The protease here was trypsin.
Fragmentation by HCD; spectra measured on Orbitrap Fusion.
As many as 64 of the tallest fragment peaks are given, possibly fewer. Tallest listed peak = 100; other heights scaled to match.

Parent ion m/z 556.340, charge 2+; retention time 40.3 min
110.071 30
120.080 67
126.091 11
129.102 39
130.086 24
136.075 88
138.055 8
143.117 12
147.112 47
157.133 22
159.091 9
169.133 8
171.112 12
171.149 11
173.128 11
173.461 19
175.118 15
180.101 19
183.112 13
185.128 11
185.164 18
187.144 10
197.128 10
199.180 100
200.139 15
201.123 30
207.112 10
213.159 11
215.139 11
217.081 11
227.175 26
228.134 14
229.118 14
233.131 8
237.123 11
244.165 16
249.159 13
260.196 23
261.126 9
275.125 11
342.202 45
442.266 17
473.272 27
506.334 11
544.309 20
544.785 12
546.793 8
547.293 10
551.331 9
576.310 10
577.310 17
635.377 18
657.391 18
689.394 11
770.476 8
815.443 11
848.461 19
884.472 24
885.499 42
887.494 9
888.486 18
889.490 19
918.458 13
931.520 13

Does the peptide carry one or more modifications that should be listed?
No modification to report.

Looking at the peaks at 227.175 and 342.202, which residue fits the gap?
Taking the difference yields 115.027, in agreement with aspartate (D), residue mass 115.027.

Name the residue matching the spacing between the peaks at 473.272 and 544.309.
It works out to 71.037, which fits alanine (A) (residue mass 71.037).

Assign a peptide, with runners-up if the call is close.
1) LIDIIAPTQK 99%

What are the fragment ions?
y1-H2O 129.10 | y1-NH3 130.09 | y1 147.11 | a2 199.18 | b2 227.18 | b3 342.20 | y4 473.27 | y5 544.31 | y6 657.39 | y7 770.48 | y8 885.50

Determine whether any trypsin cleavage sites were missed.
None present.